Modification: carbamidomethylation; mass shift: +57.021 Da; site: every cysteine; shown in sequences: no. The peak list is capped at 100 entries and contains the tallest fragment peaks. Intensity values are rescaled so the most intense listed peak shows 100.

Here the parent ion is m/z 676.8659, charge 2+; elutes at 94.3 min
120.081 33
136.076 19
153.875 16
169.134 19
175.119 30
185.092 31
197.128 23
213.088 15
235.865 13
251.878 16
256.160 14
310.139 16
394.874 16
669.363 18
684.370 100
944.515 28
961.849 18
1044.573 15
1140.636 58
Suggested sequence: DPPVFIPTPVDR, 90%
PTMs: none
Molecular formula: C63H97N15O18
Theoretical neutral mass: 1351.7136 Da
Cleavages seen: 5 of 11
Order not fixed by the main ion series: D1-P2, F5-I6, P7-D11
Fragment matches: imm. F (120.08), int(PV-CO) (169.13), y1 (175.12), a2 (185.09), int(PV) (197.13), b2 (213.09), b3 (310.14), b6 (669.36), y6 (684.37), y8 (944.52), y10 (1140.64)

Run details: Sample organism: Mus musculus. Experimental condition: strain: RENCA; tumor type: renal cancer; extract: membrane-enriched fraction. Proteins were subjected to digestion with trypsin. The peptide ions were fragmented by HCD; the mass spectrometer was Q Exactive.